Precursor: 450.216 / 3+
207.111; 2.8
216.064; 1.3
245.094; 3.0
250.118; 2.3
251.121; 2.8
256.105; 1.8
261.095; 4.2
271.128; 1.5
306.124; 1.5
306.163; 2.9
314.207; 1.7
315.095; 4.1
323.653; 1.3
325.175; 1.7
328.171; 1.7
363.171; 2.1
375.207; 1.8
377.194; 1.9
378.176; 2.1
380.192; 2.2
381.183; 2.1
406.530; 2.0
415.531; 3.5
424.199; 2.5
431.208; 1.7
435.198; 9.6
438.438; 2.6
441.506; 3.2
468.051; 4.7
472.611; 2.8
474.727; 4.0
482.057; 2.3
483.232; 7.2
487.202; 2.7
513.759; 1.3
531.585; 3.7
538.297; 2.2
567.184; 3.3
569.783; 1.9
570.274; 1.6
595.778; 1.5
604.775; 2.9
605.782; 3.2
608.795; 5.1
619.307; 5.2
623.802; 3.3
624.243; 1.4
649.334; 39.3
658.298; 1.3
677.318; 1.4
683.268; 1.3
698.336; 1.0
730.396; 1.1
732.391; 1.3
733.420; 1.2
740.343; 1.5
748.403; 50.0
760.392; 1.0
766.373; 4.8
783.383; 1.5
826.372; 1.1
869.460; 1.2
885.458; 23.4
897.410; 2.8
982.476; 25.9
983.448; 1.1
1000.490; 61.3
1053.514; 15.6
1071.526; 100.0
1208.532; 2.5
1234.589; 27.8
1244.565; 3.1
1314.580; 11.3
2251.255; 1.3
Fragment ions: 1071.526 (y8+), 1000.490 (y7+), 748.403 (y5+), 649.334 (y4+), 1234.589 (y9+), 982.476 (y7-H2O+), 885.458 (y6+), 1053.514 (y8-H2O+), 435.198 (y3+), 608.795 (y9-H2O++), 306.163 (y2+), 897.410 (b7-NH3+), 250.118 (a2+), 314.207 (int VK[hydroxyisobutyryl]), 730.396 (y5-H2O+)
Peptide candidates:
* NYADHVK[hydroxyisobutyryl]EMR (90%)
Mods: hydroxyisobutyrylation on K7 | Calculated monoisotopic mass: 1347.6241 Da | Bond coverage: 8 of 9 | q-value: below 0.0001 | Source protein: Oxaloacetate tautomerase FAHD1, mitochondrial (Fahd1, Q8R0F8) | Neutral mass: 1347.626 Da | Order not fixed by the main ion series: M9-R10

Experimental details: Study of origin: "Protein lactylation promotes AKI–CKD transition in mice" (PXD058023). The sample under study is from Mus musculus. Sample details: material: kidney. Enzymatic digestion was performed using trypsin. Instrument = timsTOF Pro. Note that fragments of known charge are reported as if singly charged.